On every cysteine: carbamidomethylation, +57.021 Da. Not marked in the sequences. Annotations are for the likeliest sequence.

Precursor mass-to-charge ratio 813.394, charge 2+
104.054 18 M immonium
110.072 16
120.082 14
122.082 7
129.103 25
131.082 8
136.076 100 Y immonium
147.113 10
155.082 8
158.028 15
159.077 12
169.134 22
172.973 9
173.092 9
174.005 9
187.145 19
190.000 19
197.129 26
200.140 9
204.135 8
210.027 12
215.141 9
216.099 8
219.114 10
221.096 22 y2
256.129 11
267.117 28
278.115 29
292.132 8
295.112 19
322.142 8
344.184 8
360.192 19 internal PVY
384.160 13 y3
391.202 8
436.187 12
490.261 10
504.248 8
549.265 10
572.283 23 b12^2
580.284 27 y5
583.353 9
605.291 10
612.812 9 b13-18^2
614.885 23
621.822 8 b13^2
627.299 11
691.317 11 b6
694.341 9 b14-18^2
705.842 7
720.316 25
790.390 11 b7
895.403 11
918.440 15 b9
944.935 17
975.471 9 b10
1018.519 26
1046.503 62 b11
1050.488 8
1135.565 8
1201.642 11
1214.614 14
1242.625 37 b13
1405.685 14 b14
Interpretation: GNYAERVGAGAPVYMA
Match confidence: 0.99
Modified residues: none | Chemical formula: C71H108N20O22S | Matched intensity: 40% | Observed mass: 1624.773 Da | Termini: one end was not made by the enzyme | Residues the ladder does not order: G1-R6, G8-A9, M15-A16

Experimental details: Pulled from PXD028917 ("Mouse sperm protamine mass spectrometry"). Material from Mus musculus was analysed. Sample details: material: sperm; extract: acid-extracted protein, gel band of protamine 1 and 2. Digested with trypsin. Instrument | Q Exactive.